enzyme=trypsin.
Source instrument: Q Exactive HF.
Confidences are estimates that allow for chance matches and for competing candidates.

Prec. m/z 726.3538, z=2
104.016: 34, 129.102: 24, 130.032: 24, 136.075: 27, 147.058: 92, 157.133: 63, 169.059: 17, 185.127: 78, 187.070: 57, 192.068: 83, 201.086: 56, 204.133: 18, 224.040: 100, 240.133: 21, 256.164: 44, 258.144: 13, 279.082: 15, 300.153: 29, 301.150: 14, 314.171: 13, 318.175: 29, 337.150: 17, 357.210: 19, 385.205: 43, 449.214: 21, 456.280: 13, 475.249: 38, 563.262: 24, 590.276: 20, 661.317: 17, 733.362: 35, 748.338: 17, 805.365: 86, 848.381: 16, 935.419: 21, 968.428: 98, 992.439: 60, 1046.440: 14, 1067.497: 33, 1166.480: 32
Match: ALAEVYGSADAQEK
Posterior probability: 99%
Alternatives: n/a
Theoretical neutral mass: 1450.6940 Da | Precursor error: -0.6 ppm | Intensity explained: 45% | Residues whose order the peaks leave open: A1-L2, A11-K14
Annotation: y1-H2O at 129.102, immonium Y at 136.075, a2 at 157.133, b2 at 185.127, b3 at 256.164, y2-H2O at 258.144, int(AEV) at 300.153, int(LAE) at 314.171, a4 at 357.210, b4 at 385.205, y4 at 475.249, y5 at 590.276, y6 at 661.317, y7 at 748.338, y8 at 805.365, y9 at 968.428, y10 at 1067.497